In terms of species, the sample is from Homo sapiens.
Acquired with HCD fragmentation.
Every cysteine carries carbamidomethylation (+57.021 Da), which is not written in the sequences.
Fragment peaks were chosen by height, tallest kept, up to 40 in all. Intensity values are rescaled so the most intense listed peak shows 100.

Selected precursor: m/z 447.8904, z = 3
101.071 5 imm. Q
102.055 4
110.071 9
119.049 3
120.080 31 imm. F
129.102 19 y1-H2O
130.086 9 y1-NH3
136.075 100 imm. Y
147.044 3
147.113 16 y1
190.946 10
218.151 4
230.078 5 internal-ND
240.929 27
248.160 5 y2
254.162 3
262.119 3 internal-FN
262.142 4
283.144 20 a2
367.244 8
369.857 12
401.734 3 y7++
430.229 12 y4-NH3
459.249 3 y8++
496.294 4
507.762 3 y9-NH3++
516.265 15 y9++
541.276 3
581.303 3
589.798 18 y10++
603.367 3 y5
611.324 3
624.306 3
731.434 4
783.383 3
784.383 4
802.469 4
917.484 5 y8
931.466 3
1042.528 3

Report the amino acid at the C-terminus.
Lysine (K).

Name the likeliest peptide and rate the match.
YFNDAQRQATK - 99%

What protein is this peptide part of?
Endoplasmic reticulum chaperone BiP (HSPA5, P11021), residues 175 to 185.

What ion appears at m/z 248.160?
The peak at m/z 248.160 comes from y2, that is, the last 2 residues (TK), charge 1+.

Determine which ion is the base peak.
m/z 136.075 is imm. Y: the immonium ion of tyrosine.

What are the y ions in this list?
y1, y2, y5, y7, y8, y9 and y10.